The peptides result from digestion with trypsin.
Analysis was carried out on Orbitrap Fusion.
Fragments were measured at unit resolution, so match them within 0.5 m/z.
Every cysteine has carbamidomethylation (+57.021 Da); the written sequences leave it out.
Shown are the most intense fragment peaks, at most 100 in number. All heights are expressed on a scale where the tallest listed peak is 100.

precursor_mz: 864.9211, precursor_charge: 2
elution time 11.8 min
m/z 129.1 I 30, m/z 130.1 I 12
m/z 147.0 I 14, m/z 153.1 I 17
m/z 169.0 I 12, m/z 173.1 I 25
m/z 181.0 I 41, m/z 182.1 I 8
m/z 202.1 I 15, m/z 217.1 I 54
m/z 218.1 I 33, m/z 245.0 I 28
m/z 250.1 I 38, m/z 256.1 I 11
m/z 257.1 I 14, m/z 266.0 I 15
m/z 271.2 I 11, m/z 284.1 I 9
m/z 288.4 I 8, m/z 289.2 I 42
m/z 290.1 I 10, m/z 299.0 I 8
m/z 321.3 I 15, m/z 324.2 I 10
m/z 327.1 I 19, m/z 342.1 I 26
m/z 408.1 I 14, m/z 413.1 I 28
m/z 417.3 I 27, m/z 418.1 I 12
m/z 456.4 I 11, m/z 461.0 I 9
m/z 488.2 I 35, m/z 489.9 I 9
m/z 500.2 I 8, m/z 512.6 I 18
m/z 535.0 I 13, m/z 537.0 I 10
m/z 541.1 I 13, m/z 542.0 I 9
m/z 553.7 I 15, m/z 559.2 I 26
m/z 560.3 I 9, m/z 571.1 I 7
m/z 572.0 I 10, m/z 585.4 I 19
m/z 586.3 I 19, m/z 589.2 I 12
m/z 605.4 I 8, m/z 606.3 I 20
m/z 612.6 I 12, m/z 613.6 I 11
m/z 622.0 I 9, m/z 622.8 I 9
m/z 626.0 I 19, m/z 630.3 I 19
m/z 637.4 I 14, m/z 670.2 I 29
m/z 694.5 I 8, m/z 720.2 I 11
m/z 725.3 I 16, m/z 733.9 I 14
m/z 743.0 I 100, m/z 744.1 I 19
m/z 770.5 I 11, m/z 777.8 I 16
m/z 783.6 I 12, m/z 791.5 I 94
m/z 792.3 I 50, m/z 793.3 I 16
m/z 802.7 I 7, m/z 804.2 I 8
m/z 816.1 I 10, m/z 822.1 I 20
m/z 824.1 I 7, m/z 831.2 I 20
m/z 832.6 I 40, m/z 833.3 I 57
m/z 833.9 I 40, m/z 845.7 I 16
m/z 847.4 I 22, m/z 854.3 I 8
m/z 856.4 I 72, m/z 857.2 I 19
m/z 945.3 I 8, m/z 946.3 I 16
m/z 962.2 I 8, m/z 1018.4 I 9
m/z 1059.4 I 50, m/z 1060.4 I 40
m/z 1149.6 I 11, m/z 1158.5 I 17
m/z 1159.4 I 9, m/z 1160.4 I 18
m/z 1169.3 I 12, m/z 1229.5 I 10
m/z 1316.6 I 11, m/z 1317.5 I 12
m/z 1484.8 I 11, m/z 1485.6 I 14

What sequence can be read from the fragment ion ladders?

Precursor m/z 864.9211 at 2+ works out to 1727.828 Da neutral mass.

The y series is read from the C-terminus and starts from water plus a proton (19.018):
y1 147.0: +128.0 = K/Q
y3 289.2: +142.2 = possibly A + A
y4 417.3: +128.1 = K/Q
y5 488.2: +70.9 = A
y6 559.2: +71.0 = A
y7 630.3: +71.1 = A
y9 831.2: +200.9 = perhaps N + S (order unknown)
y10 945.3: +114.1 = N
y11 1059.4: +114.1 = N
y12 1158.5: +99.1 = V
y13 1229.5: +71.0 = A
y14 1316.6: +87.1 = S
y16 1484.8: +168.2 = perhaps A + P (order unknown)
Going from the last y ion to the whole peptide (MH+): 244.0 = perhaps D + E, or F + P, or L/I + M, or M(+15.99) + P (order unknown)

b series, reading in from the N-terminus, initial value a proton (1.007):
b2 245.0: +244.0 = perhaps D + E, or F + P, or L/I + M, or M(+15.99) + P (order unknown)
b3 342.1: +97.1 = P
b4 413.1: +71.0 = A
b5 500.2: +87.1 = S
b6 571.1: +70.9 = A
b7 670.2: +99.1 = V

Reading, N- to C-terminus: (244.0 Da)PASAVNN(200.9 Da)AAA(K/Q)(142.2 Da)(K/Q) (unresolved stretches are given as masses).

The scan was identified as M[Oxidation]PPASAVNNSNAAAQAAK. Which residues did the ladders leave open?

M[Oxidation]P weighs 244.088, for the gap of 244.0.
SN weighs 201.075, for the gap of 200.9.
AA weighs 142.074, for the gap of 142.2.
Calculated mass 1727.826 Da; observed 1727.828 Da.

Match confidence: 99%
Ions assigned:
* 743.0 = y16(2+)
* 791.5 = y17(2+)
* 217.1 = a2
* 1059.4 = y11
* 289.2 = y3
* 1060.4 = y11 isotope
* 488.2 = y5
* 129.1 = y1-18
* 670.2 = b7
* 413.1 = b4
* 245.0 = b2
* 417.3 = y4
* 342.1 = b3
* 559.2 = y6
* 831.2 = y9
* 630.3 = y7
* 1158.5 = y12
* 147.0 = y1
* 1316.6 = y14
* 1484.8 = y16
* 1229.5 = y13
* 324.2 = b3-18
* 560.3 = y6 isotope
* 1159.4 = y12 isotope
* 500.2 = b5
* 694.5 = y15(2+)
* 945.3 = y10
* 571.1 = b6